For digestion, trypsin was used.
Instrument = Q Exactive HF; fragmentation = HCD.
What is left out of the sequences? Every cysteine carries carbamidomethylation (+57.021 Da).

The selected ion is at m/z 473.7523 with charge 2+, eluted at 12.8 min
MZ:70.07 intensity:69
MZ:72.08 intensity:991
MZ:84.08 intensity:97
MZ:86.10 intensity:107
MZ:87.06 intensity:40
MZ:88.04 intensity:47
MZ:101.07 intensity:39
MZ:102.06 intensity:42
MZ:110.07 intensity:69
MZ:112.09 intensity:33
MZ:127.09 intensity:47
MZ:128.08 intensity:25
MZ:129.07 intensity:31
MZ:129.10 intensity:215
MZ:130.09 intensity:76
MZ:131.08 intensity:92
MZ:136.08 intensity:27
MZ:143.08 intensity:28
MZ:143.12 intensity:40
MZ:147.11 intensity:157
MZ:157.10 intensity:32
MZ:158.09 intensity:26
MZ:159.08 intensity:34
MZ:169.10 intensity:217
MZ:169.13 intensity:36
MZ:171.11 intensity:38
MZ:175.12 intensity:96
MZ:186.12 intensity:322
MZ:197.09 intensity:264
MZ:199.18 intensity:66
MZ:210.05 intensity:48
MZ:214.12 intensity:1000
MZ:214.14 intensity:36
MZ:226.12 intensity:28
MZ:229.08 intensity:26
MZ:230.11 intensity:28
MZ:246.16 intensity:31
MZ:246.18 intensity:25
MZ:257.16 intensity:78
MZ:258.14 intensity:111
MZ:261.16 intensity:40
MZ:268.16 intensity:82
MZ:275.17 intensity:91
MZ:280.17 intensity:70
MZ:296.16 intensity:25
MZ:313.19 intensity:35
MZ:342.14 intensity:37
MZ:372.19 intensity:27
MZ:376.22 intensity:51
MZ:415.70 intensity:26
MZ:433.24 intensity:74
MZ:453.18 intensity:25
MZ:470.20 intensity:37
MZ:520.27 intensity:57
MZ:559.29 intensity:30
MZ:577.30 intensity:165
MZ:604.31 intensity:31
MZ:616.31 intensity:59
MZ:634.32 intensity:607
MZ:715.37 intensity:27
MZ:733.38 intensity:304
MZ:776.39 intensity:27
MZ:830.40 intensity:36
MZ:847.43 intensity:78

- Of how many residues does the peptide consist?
  10 residues in total.

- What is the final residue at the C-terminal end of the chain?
  Lysine (K)

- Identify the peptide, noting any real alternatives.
    VNVGGSGTQK	very strong

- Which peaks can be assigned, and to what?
  72.08 -> immonium V, 84.08 -> immonium K-NH3, 87.06 -> immonium N, 101.07 -> immonium Q, 129.10 -> y1-H2O, 130.09 -> y1-NH3, 131.08 -> internal-GT-CO, 147.11 -> y1, 157.10 -> internal-VG, 159.08 -> internal-GT, 186.12 -> a2, 197.09 -> b2-NH3, 214.12 -> b2, 230.11 -> internal-TQ, 257.16 -> y2-H2O, 258.14 -> y2-NH3, 275.17 -> y2, 296.16 -> b3-NH3, 313.19 -> b3, 376.22 -> y3, 415.70 -> y9-NH3++, 433.24 -> y4, 520.27 -> y5, 559.29 -> y6-H2O, 577.30 -> y6, 616.31 -> y7-H2O, 634.32 -> y7, 715.37 -> y8-H2O, 733.38 -> y8, 830.40 -> y9-NH3, 847.43 -> y9

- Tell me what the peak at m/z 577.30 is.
  Peak m/z 577.30 -> y6: the last 6 residues (GSGTQK), charge 1+.

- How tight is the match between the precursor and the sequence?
  The computed m/z is 473.7513; the error is therefore +2.2 ppm.

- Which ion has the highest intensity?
  Identity of m/z 214.12: b2 - the first 2 residues (VN), charge 1+.

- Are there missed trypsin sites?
  Zero missed sites.